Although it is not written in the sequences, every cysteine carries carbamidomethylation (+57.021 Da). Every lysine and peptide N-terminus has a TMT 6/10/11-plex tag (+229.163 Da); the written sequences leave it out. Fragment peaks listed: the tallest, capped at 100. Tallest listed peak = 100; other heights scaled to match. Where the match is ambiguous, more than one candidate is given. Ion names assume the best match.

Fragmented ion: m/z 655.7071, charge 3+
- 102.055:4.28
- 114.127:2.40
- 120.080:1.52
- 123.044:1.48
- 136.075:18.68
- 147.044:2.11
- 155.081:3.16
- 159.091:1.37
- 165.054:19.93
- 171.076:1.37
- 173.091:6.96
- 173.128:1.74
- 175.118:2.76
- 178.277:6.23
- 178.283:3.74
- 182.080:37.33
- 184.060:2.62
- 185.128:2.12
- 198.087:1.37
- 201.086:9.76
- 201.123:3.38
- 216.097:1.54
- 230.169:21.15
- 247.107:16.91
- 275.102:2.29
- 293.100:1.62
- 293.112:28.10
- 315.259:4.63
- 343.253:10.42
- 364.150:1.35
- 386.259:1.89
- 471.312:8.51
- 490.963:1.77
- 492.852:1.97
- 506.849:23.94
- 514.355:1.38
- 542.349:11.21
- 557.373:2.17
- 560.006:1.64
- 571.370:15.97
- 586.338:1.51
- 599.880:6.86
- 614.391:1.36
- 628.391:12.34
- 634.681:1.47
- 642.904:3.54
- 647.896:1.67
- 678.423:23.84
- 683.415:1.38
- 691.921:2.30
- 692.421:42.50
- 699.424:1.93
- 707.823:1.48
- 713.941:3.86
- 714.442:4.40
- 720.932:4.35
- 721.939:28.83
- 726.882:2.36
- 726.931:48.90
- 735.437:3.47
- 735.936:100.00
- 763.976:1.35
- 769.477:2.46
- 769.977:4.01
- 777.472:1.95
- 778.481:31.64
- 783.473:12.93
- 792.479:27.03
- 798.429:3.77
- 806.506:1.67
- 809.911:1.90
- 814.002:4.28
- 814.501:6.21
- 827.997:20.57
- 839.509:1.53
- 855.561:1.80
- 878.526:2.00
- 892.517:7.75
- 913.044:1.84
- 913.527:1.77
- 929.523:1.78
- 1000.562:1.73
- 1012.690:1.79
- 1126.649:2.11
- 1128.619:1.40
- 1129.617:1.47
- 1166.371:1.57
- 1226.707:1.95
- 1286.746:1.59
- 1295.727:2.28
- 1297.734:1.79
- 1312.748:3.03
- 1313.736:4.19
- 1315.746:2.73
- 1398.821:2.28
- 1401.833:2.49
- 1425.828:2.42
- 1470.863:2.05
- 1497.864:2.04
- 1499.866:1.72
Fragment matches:
ion	m/z
y1 +Y	182.080
b1 +L	343.253
b2 +Q	471.312
b3 +A	542.349
b5 +LK	1012.690
b5++	506.849
b6++ +E	571.370
b7++ +G	599.880
b8++ +G	628.391
b10++ +GA	692.421
b11 +S	1470.863
b11++	735.936
b12++ +L	792.479
b13++ +A	827.997
b14++ +E	892.517
y2-H2O	293.112
y3-H2O	364.150
b9-H2O++	647.896
b10-H2O++	683.415
b11-H2O++	726.931
b12-H2O++	783.473
a1	315.259
a3	514.355
internal AE-CO	173.091
internal SL-CO	173.128
internal AL	185.128
internal GAS-H2O	198.087
internal AE	201.086
internal SL	201.123
internal GAS	216.097
immonium E	102.055
immonium Y	136.075
intact tag	230.169
Putative IDs: {"LQALKEGGGASLAEY": 0.99}
Chemical formula: C82[13C]8H147N19[15N]2O27 | Monoisotopic mass: 1964.0984 Da | Peptide ends: one end was not made by the enzyme

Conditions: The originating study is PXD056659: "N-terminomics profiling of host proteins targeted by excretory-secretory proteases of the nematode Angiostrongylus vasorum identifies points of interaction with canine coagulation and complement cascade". The study covers Canis lupus familiaris and Angiostrongylus vasorum. Conditions of this sample: material: plasma (citrate); health: healthy; tmt channels: Angiostrongylus vasorum ESP-treated and PBS control, 5 dogs each; extract: post-polymer N-terminal peptides (TAILS). The protein sample was treated with trypsin for digestion. Instrument: Orbitrap Fusion Lumos; fragmentation: HCD.